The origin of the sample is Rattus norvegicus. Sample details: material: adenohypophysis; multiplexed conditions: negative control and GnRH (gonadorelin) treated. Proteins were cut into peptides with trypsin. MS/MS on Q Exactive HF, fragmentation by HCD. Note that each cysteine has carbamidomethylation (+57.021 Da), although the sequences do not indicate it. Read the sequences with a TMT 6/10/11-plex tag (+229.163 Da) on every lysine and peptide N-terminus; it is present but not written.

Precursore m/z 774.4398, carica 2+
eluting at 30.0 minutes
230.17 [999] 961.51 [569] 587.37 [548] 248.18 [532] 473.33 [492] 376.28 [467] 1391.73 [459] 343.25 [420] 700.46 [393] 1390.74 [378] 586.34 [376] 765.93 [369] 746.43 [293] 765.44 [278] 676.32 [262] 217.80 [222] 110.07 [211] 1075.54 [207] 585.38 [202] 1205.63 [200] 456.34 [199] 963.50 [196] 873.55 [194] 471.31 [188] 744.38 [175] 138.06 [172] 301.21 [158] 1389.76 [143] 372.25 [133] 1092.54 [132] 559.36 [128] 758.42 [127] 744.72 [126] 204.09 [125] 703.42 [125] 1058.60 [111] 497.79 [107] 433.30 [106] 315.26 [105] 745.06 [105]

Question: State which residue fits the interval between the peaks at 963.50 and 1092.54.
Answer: Delta = 129.04; match: glutamate (E) (residue mass 129.04).

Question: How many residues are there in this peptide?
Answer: 10 residues in total.

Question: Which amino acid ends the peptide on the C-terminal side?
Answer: Lysine, symbol K.

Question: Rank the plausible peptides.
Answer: {"LLESSSDNPK": 0.99}

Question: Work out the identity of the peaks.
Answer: 230.17 = tag ion, 315.26 = a1, 343.25 = b1, 376.28 = y1, 456.34 = b2, 473.33 = y2, 585.38 = b3, 587.37 = y3, 765.44 = prec-H2O++, 765.93 = prec-NH3++, 961.51 = b7, 963.50 = y7, 1075.54 = b8, 1092.54 = y8, 1205.63 = y9